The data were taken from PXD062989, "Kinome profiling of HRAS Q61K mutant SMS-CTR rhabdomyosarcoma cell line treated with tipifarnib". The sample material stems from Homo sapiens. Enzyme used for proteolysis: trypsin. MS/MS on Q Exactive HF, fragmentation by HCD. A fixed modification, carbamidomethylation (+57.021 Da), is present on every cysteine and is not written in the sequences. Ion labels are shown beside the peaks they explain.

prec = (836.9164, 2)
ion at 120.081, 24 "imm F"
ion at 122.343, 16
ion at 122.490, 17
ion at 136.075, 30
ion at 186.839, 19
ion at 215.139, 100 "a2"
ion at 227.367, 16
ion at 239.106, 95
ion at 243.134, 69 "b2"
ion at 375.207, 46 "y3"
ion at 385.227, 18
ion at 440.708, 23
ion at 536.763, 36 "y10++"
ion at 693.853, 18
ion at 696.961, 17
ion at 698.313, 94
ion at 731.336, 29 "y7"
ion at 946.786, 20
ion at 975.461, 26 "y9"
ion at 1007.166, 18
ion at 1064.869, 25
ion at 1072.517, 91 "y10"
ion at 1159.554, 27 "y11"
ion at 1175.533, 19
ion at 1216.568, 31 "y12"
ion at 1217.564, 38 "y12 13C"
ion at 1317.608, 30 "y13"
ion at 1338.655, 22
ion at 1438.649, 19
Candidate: ELLTGSPPFSGPDPMK
Confidence: 99%
Could also be: none close
Formula: C75H117N17O24S
Theoretical neutral mass: 1671.8178 Da
Share of listed intensity explained: 53%
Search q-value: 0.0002
Protein match: cGMP-dependent protein kinase 1 (PRKG1, Q13976)
Residues: 550-565
Measured neutral mass: 1671.818 Da
Cleavage: one end was not made by the enzyme
Residues the ladder does not order: E1-L2, P8-F9, S10-D13, P14-K16